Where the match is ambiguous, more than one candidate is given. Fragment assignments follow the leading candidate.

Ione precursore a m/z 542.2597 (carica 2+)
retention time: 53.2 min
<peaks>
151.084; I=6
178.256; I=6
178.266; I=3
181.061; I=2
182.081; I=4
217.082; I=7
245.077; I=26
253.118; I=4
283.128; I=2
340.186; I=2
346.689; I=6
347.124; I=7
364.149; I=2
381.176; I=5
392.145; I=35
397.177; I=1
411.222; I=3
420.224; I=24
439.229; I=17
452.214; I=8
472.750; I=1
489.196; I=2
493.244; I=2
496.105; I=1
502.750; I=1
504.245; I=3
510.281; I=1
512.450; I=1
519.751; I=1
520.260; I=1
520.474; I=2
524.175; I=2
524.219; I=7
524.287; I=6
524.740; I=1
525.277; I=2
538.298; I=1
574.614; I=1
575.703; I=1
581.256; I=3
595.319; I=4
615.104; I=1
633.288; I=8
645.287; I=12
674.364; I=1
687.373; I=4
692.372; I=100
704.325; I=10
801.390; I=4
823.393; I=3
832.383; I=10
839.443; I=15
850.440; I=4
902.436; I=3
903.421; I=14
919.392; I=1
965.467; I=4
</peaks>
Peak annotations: 182.081 y1+; 283.128 y2+; 439.229 y3+; 538.298 y4+; 595.319 y5+; 692.372 y6+; 346.689 y6++; 839.443 y7+; 420.224 y7++; 245.077 b2+; 392.145 b3+; 489.196 b4+; 645.287 b6+; 801.390 b7+; 902.436 b8+; 674.364 y6-H2O+; 411.222 y7-H2O++; 217.082 a2+; 364.149 a3+
Peptide call: DEFPGVRTY [confident]
Formula: C49H70N12O16; Precursor mass error: +1.5 ppm; Backbone bonds with an ion: 7 of 8; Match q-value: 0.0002; Protein match: Aggrecan core protein (ACAN, P16112); Organism: Homo sapiens
Probably mixed in: VEFQEAQAY, 2+, precursor 542.75. Ions: 253.118 y2+; 381.176 y3+; 452.214 y4+; 504.245 b4+; 581.256 y5+; 633.288 b5+; 704.325 b6+; 832.383 b7+; 903.421 b8+

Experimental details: The sample analysed here came from Homo sapiens. The sample: material: brain tumor tissue; clinical group: medulloblastoma; extract: HLA class I immunoprecipitation (W6/32). Digestion enzyme: none used. MS instrument: Orbitrap Fusion Lumos | fragmentation: CID.